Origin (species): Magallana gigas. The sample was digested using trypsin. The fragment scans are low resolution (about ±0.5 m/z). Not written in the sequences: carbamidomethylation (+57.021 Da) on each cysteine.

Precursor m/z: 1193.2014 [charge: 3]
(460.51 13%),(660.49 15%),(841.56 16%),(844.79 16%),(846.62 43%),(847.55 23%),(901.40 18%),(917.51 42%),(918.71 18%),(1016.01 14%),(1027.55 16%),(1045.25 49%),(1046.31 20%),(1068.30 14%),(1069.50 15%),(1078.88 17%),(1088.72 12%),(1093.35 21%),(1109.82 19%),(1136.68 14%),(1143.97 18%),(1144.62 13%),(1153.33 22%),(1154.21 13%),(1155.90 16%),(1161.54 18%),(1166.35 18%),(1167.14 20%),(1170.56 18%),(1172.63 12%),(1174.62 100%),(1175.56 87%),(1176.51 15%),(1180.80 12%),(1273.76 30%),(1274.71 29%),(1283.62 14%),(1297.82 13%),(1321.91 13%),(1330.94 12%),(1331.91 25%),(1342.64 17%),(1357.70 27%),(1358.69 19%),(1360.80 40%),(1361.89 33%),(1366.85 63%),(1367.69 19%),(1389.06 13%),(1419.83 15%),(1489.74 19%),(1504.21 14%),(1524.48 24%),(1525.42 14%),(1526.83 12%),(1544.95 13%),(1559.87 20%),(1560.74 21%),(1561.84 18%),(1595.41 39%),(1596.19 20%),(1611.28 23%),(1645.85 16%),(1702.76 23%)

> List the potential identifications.
AVSVDDDVDNSEKEEQQEAESVEQAWEAATLR
Chance of being right: 0.99

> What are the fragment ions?
460.51 = y4, 660.49 = y6, 846.62 = y7, 847.55 = y7 isotope, 917.51 = y8, 1027.55 = y9-H2O, 1045.25 = b19^2+, 1109.82 = b20^2+, 1136.68 = y30^3+, 1143.97 = b21-H2O^2+, 1153.33 = b21^2+, 1174.62 = y10, 1175.56 = y10 isotope, 1273.76 = y11, 1331.91 = y23^2+, 1342.64 = y12-H2O, 1357.70 = b13-NH3 or b25-H2O^2+, 1360.80 = y12, 1361.89 = y12 isotope, 1366.85 = b25^2+, 1389.06 = y24^2+, 1489.74 = y13, 1524.48 = b27^2+, 1559.87 = b28^2+, 1560.74 = y14, 1561.84 = y14 isotope, 1595.41 = b29^2+, 1611.28 = y28^2+, 1645.85 = b30^2+